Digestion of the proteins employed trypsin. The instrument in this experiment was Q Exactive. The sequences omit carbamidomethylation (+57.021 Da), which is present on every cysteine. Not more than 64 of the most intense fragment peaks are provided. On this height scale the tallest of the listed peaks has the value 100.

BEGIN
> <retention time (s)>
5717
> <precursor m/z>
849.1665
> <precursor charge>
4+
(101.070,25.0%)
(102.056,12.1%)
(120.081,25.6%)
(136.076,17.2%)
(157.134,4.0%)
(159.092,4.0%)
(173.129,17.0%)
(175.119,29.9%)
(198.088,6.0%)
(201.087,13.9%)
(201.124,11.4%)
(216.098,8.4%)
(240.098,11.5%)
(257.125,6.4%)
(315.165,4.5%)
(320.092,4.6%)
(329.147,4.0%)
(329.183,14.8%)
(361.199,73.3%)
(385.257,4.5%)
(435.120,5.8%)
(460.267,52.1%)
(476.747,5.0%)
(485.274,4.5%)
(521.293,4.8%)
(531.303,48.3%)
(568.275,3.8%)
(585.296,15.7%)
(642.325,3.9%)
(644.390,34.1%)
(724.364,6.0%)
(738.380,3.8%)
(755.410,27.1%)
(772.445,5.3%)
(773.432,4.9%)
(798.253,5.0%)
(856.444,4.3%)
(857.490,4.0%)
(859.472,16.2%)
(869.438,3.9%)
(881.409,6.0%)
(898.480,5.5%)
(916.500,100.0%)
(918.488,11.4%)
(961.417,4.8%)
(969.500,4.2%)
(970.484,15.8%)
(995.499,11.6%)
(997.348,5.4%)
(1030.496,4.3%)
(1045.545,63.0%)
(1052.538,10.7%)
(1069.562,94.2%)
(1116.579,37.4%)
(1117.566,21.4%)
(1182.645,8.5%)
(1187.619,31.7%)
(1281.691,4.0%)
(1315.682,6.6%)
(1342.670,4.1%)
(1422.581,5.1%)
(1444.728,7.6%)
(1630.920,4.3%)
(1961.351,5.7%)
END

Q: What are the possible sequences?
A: SLQQQGITNVLVDGM(ox)DYAEQAAEGSQLAVWR (0.99)

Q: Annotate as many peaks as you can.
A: 175.119 (y1) | 361.199 (y2) | 460.267 (y3) | 531.303 (y4) | 644.390 (y5) | 772.445 (y6) | 859.472 (y7) | 916.500 (y8) | 1045.545 (y9) | 1116.579 (y10) | 1187.619 (y11) | 1315.682 (y12) | 1444.728 (y13) | 201.124 (b2) | 329.183 (b3) | 585.296 (b5) | 642.325 (b6) | 755.410 (b7) | 856.444 (b8) | 970.484 (b9) | 1069.562 (b10) | 1182.645 (b11) | 898.480 (y8-H2O) | 568.275 (b5-NH3) | 738.380 (b7-NH3) | 1052.538 (b10-NH3) | 173.129 (a2) | 198.088 (internal TN-H2O) | 201.087 (internal AE) | 216.098 (internal TN) | 257.125 (internal QQ) | 315.165 (internal TNV) | 320.092 (internal DGM(ox)) | 329.147 (internal AEQ) | 435.120 (internal DGM(ox)D) | 101.070 (Q immonium) | 102.056 (E immonium) | 136.076 (Y immonium) | 159.092 (W immonium)

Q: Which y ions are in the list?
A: y1, y2, y3, y4, y5, y6, y7, y8, y9, y10, y11, y12 and y13.

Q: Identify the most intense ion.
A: At m/z 916.500: y8, corresponding to the last 8 residues (GSQLAVWR), charge 1+.

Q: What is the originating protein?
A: Cytosol aminopeptidase (S-Lap7, Q500X4), residues 136 to 166.